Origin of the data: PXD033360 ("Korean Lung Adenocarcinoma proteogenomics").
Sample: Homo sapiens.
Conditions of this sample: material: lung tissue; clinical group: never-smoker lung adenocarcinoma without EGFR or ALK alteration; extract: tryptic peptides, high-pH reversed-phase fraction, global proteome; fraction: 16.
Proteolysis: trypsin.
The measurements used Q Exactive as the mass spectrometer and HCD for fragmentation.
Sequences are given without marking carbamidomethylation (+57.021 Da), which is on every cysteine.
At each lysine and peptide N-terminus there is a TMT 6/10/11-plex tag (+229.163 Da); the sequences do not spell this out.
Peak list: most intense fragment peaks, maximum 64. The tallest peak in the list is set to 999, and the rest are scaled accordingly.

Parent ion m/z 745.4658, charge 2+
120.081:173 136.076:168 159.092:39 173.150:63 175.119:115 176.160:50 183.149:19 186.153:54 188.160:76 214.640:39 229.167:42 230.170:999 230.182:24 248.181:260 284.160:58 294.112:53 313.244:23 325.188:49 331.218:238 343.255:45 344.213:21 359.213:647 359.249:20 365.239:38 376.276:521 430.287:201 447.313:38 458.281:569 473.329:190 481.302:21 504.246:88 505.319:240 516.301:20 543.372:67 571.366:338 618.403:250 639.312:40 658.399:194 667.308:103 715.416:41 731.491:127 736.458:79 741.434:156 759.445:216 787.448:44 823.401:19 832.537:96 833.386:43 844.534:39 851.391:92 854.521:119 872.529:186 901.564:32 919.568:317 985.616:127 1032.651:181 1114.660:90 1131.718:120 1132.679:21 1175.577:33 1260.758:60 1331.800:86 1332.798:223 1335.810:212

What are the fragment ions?
intact tag 230.170, a1 331.218, b1 359.213, y1-NH3 359.249, y1 376.276, a2 430.287, b2 458.281, y2 505.319, a3 543.372, b3 571.366, y3 618.403, b4 658.399, y4 731.491, precursor-H2O^2 736.458, b5-H2O 741.434, b5 759.445, y5 832.537, a6 844.534, b6-H2O 854.521, b6 872.529, y6-H2O 901.564, y6 919.568, b7 985.616, y7 1032.651, b8 1114.660, y8 1131.718

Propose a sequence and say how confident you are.
EVISTLLEK - 0.99